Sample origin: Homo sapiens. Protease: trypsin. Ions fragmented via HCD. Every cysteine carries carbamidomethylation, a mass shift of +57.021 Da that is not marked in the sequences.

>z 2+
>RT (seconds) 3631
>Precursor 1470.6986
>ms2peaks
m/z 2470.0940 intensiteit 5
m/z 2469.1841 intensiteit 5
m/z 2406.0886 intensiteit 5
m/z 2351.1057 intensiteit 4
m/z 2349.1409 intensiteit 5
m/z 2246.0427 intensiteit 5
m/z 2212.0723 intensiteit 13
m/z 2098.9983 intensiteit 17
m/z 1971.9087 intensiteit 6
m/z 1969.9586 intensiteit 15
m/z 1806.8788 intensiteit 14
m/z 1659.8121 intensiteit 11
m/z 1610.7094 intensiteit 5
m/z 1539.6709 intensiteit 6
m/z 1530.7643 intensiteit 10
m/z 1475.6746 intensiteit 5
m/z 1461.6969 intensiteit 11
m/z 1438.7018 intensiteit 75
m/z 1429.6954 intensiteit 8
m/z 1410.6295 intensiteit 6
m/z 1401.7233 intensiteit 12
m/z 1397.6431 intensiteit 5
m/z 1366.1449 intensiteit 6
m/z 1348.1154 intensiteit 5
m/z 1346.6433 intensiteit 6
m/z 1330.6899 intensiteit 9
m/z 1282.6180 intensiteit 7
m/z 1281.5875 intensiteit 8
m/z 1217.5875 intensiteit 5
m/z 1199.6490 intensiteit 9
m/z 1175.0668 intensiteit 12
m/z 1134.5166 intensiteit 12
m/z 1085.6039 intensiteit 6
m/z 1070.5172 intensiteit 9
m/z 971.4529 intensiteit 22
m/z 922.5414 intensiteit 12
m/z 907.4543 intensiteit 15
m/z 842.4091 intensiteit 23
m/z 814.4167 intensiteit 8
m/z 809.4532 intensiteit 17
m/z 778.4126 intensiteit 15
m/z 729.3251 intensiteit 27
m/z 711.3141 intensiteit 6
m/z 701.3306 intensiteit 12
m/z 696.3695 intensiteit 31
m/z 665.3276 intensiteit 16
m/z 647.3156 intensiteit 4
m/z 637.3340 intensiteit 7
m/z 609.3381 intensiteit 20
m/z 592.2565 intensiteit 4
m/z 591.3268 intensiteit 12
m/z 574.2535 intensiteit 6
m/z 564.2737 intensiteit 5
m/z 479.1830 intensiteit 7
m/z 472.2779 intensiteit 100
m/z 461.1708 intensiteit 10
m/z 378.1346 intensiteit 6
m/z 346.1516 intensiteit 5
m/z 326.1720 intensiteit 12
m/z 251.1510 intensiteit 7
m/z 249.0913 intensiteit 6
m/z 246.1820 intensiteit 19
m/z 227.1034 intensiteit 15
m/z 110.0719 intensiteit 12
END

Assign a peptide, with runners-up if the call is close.
TM[Oxidation]ETLHLEYFEEAMNYLLSHPEVK
Certainty: 99%
Alternative assignments: n/a

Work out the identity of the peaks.
472.2779 = y4; 1438.7018 = precursor-CH4SO²⁺; 696.3695 = y6; 729.3251 = b6; 842.4091 = b7; 971.4529 = b8; 609.3381 = y5; 246.1820 = y2; 2098.9983 = y17; 809.4532 = y7; 665.3276 = b6-CH4SO; 1969.9586 = y16; 778.4126 = b7-CH4SO; 227.1034 = internal PE; 907.4543 = b8-CH4SO; 1806.8788 = y15; 2212.0723 = y18; 1134.5166 = b9; 326.1720 = internal PEV; 591.3268 = y5-H2O; 1401.7233 = y12; 701.3306 = a6; 1175.0668 = y19²⁺; 110.0719 = imm(H); 922.5414 = y8; 1461.6969 = precursor-H2O²⁺; 1659.8121 = y14; 1530.7643 = y13; 461.1708 = b4-H2O; 1070.5172 = b9-CH4SO; 1199.6490 = y10; 1330.6899 = y11; 814.4167 = a7; 1281.5875 = b10; 251.1510 = internal LH; 479.1830 = b4; 1539.6709 = b12; 1085.6039 = y9; 1410.6295 = b11; 249.0913 = b2; 711.3141 = b6-H2O; 574.2535 = b5-H2O; 378.1346 = b3; 1348.1154 = b22²⁺; 1397.6431 = b23²⁺; 1217.5875 = b10-CH4SO; 2349.1409 = y19; 1610.7094 = b13; 1475.6746 = b12-CH4SO

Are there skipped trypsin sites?
Zero missed sites.

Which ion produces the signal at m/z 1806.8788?
The signal at m/z 1806.8788 is annotated y15: the last 15 residues (FEEAMNYLLSHPEVK), charge 1+.